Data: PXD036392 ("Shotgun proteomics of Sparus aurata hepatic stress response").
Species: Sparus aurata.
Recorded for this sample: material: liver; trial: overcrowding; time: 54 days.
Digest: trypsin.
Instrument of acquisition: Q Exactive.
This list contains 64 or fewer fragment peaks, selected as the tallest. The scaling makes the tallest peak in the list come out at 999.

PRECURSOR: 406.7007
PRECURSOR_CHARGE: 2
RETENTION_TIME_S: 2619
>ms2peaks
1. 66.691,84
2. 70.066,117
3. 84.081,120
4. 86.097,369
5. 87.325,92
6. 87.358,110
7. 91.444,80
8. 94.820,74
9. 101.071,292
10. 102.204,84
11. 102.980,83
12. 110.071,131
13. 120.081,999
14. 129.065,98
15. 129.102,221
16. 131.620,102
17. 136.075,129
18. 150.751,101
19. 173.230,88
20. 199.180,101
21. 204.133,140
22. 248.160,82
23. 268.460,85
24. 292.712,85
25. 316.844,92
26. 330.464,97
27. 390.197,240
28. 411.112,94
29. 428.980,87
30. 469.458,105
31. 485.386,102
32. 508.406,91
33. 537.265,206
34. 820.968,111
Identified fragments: 204.13 (y2), 390.20 (y4), 537.27 (y5), 129.07 (b2), 129.10 (y1-H2O), 101.07 (a2), 84.08 (immonium K-NH3), 120.08 (immonium F)
What it could be:
1. GAFFGEGK (prob. 0.99)
PTMs: none
Calculated mass: 811.3865 Da
Bond coverage: 4 of 7
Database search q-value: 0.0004
Protein's organism: Sparus aurata